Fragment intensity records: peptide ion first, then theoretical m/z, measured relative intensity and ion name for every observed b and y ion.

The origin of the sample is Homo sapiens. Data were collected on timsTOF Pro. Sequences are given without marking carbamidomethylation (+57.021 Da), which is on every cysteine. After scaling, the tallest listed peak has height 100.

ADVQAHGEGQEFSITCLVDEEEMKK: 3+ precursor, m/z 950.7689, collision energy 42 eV
406.248 = 46% "y3"
414.198 = 46% "b4"
485.235 = 100% "b5"
535.291 = 71% "y4"
561.744 = 98% "b11++"
622.294 = 71% "b6"
635.278 = 63% "b12++"
640.797 = 94% "y10++"
664.333 = 56% "y5"
678.794 = 83% "b13++"
679.316 = 36% "b7"
747.863 = 68% "y12++"
785.860 = 87% "b15++"
793.376 = 57% "y6"
808.358 = 56% "b8"
864.913 = 35% "y14++"
865.380 = 22% "b9"
865.876 = 67% "b16++"
908.403 = 68% "y7"
922.418 = 27% "b17++"
993.438 = 44% "b10"
1007.471 = 53% "y8"
1021.974 = 81% "y17++"
1029.465 = 41% "b19++"
1115.006 = 38% "y19++"
1120.555 = 55% "y9"
1122.481 = 53% "b11"
1183.536 = 70% "y20++"
1219.054 = 26% "y21++"
1269.549 = 83% "b12"
1280.586 = 39% "y10"
1283.083 = 54% "y22++"
1356.582 = 44% "b13"
1381.634 = 6% "y11"
1469.666 = 24% "b14"

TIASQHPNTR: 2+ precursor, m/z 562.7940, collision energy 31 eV
373.208 = 68% "b4"
487.262 = 100% "y4"
624.321 = 31% "y5"
638.326 = 66% "b6"
752.380 = 39% "y6"
839.412 = 90% "y7"
910.449 = 65% "y8"

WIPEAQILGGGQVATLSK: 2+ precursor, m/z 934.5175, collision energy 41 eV
347.229 = 64% "y3"
448.277 = 78% "y4"
519.314 = 49% "y5"
526.266 = 45% "b4"
597.303 = 72% "b5"
618.382 = 54% "y6"
725.362 = 22% "b6"
746.441 = 100% "y7"
803.462 = 56% "y8"
838.446 = 54% "b7"
860.484 = 14% "y9"
917.505 = 55% "y10"
951.530 = 51% "b8"
1008.551 = 46% "b9"
1030.589 = 55% "y11"
1122.594 = 30% "b11"
1143.673 = 38% "y12"
1271.732 = 61% "y13"
1342.769 = 38% "y14"
1349.721 = 19% "b13"
1568.864 = 82% "y16"

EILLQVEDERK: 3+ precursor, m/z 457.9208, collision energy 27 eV
243.134 = 85% "b2"
432.257 = 100% "y3"
452.230 = 94% "y7++"
508.772 = 78% "y8++"
547.283 = 72% "y4"
676.326 = 81% "y5"
775.394 = 79% "y6"
903.453 = 46% "y7"
1016.537 = 72% "y8"